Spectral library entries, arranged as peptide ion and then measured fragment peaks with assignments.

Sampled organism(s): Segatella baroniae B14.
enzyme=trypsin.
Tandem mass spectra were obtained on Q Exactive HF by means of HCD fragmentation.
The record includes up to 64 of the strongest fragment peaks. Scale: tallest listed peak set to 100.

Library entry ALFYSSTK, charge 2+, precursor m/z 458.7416
65.030 | 1; 72.081 | 1;
81.370 | 2; 84.081 | 3 (imm K-NH3);
86.097 | 70 (imm L/I); 120.081 | 45 (imm F);
129.102 | 6 (y1-H2O+); 130.065 | 1;
130.086 | 2 (y1-NH3+); 136.076 | 9 (imm Y);
147.113 | 7 (y1+); 157.133 | 100 (a2+);
159.113 | 1; 185.128 | 28 (b2+);
230.150 | 3 (y2-H2O+); 233.165 | 6 (internal-LF-CO);
248.160 | 9 (y2+); 251.102 | 2 (internal-YS);
258.108 | 2; 261.160 | 2 (internal-LF);
282.144 | 2; 283.144 | 16 (internal-FY-CO);
287.175 | 2; 311.139 | 8 (internal-FY);
317.182 | 1 (y3-H2O+); 320.124 | 1;
332.196 | 2 (b3+); 335.192 | 12 (y3+);
366.682 | 2 (y6++); 369.176 | 1;
380.158 | 1 (internal-FYS-H2O); 386.202 | 1;
398.171 | 4 (internal-FYS); 404.213 | 2 (y4-H2O+);
421.171 | 2; 422.224 | 31 (y4+);
467.191 | 1; 550.231 | 1;
567.275 | 3 (y5-H2O+); 568.237 | 1;
585.288 | 31 (y5+); 696.336 | 1;
714.347 | 3 (y6-H2O+); 732.356 | 42 (y6+);
845.436 | 2 (y7+)
How sure: confident, 99%

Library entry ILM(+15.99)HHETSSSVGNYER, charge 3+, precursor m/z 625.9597
159.113 | 4; 175.119 | 11 (y1+);
199.181 | 18 (a2+); 221.104 | 3;
226.156 | 3; 227.177 | 6 (b2+);
267.110 | 3 (internal-HE); 275.125 | 3 (internal-HH);
285.101 | 3 (internal-M(+15.99)H); 304.162 | 3 (y2+);
375.190 | 3; 389.190 | 6 (b6++);
430.709 | 3 (b7-H2O++); 439.713 | 8 (b7++);
450.203 | 2 (y3-NH3+); 465.220 | 4;
467.225 | 7 (y3+); 474.224 | 6 (b8-H2O++);
483.224 | 5; 487.204 | 2;
508.735 | 6; 517.740 | 8 (b9-H2O++);
520.252 | 3; 526.746 | 3 (b9++);
529.258 | 3; 543.245 | 2;
551.204 | 3 (internal-M(+15.99)HHE); 552.252 | 16;
561.246 | 6; 561.316 | 11;
561.757 | 6; 562.331 | 4;
564.240 | 3 (y4-NH3+); 570.259 | 3 (b10++);
581.269 | 13 (y4+); 620.344 | 3;
621.258 | 5 (y5-NH3+); 638.290 | 100 (y5+);
648.329 | 6 (b5+); 652.250 | 2;
683.305 | 8 (y12++); 713.375 | 2 (b6-CH4SO+);
737.359 | 27 (y6+); 751.835 | 7 (y13++);
777.373 | 4 (b6+); 784.841 | 2;
793.353 | 6; 807.364 | 3 (y7-NH3+);
816.847 | 3 (y14-NH3++); 824.390 | 25 (y7+);
825.371 | 15; 825.854 | 6;
849.896 | 6 (y15-CH4SO++); 878.430 | 2;
881.895 | 7 (y15++); 911.423 | 19 (y8+);
998.454 | 16 (y9+); 1034.469 | 2 (b9-H2O+);
1057.505 | 2; 1099.502 | 13 (y10+);
1103.495 | 3; 1121.507 | 6 (b10-H2O+);
1228.543 | 10 (y11+); 1365.605 | 7 (y12+)
How sure: confident, 99%

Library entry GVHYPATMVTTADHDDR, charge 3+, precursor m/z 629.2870
130.085 | 5; 136.076 | 19 (imm Y);
141.102 | 7 (internal-PA-CO); 147.113 | 6;
169.097 | 11 (internal-PA); 175.119 | 27 (y1+);
201.122 | 5 (internal-VT); 233.093 | 5 (internal-TM);
237.123 | 9; 249.159 | 6;
252.134 | 8 (internal-PAT-H2O); 270.144 | 19 (internal-PAT);
271.619 | 6 (y4++); 273.135 | 21 (internal-HY-CO);
276.145 | 42 (b3-H2O+); 290.146 | 45 (y2+);
294.156 | 84 (b3+); 301.127 | 22 (internal-HY);
329.130 | 6 (y5++); 332.160 | 5 (internal-YPA);
354.676 | 6 (b7-H2O++); 355.160 | 6;
364.650 | 7 (y6++); 373.185 | 5;
383.173 | 5; 401.184 | 12 (internal-PATM);
405.170 | 8 (y3+); 415.169 | 8;
420.195 | 5 (b8-H2O++); 429.224 | 20 (a4+);
457.219 | 31 (b4+); 465.698 | 11 (y8++);
472.254 | 5; 480.276 | 5;
500.253 | 9 (internal-PATMV); 542.232 | 60 (y4+);
625.313 | 6 (b6+); 631.270 | 5;
657.258 | 28 (y5+); 701.308 | 8;
706.318 | 6 (y13-H2O++); 708.347 | 16 (b7-H2O+);
715.321 | 28 (y13++); 726.355 | 23 (b7+);
728.294 | 37 (y6+); 796.857 | 9 (y14++);
816.394 | 5; 829.343 | 53 (y7+);
839.384 | 16 (b8-H2O+); 857.396 | 30 (b8+);
894.376 | 5; 912.379 | 8 (y8-H2O+);
913.363 | 5 (y8-NH3+); 930.391 | 100 (y8+);
956.467 | 8 (b9+); 980.395 | 13;
1029.460 | 37 (y9+); 1031.443 | 5;
1140.512 | 6; 1160.491 | 15 (y10+);
1161.478 | 5; 1261.545 | 14 (y11+);
1332.598 | 9; 1333.564 | 5
How sure: confident, 99%

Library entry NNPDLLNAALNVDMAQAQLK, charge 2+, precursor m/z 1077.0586
184.072 | 12; 212.067 | 12 (b2-NH3+);
213.087 | 43 (internal-PD); 229.093 | 36 (b2+);
260.197 | 11 (y2+); 309.120 | 11 (b3-NH3+);
326.172 | 63 (internal-PDL); 371.229 | 10 (y3-NH3+);
388.255 | 13 (y3+); 391.235 | 29;
407.118 | 19; 411.260 | 11;
424.146 | 34 (b4-NH3+); 439.256 | 22 (internal-PDLL);
440.210 | 12; 441.171 | 32 (b4+);
459.293 | 40 (y4+); 509.233 | 16;
520.204 | 16; 526.264 | 13 (a5+);
536.272 | 18; 537.229 | 44 (b5-NH3+);
553.300 | 28 (internal-PDLLN); 554.253 | 31 (b5+);
570.330 | 11 (y5-NH3+); 587.353 | 27 (y5+);
607.311 | 12 (y11-NH3++); 624.337 | 27 (internal-PDLLNA);
633.289 | 11; 650.317 | 28 (b6-NH3+);
658.390 | 35 (y6+); 667.345 | 28 (b6+);
678.352 | 10 (y13-NH3++); 695.377 | 10;
747.337 | 10; 764.357 | 14 (b7-NH3+);
789.430 | 48 (y7+); 818.364 | 11;
819.444 | 10; 835.397 | 24 (b8-NH3+);
836.433 | 16; 852.424 | 18 (b8+);
865.427 | 11; 889.412 | 11;
904.457 | 63 (y8+); 906.443 | 23;
923.462 | 12 (b9+); 963.517 | 12;
1003.524 | 35 (y9+); 1100.537 | 11 (y10-NH3+);
1114.585 | 15; 1117.568 | 89 (y10+);
1230.652 | 86 (y11+); 1240.643 | 12;
1250.611 | 10; 1284.699 | 16;
1301.690 | 96 (y12+); 1370.699 | 16;
1372.728 | 63 (y13+); 1469.751 | 14 (y14-NH3+);
1486.772 | 100 (y14+); 1510.720 | 13;
1599.853 | 51 (y15+); 1712.948 | 11 (y16+)
How sure: confident, 99%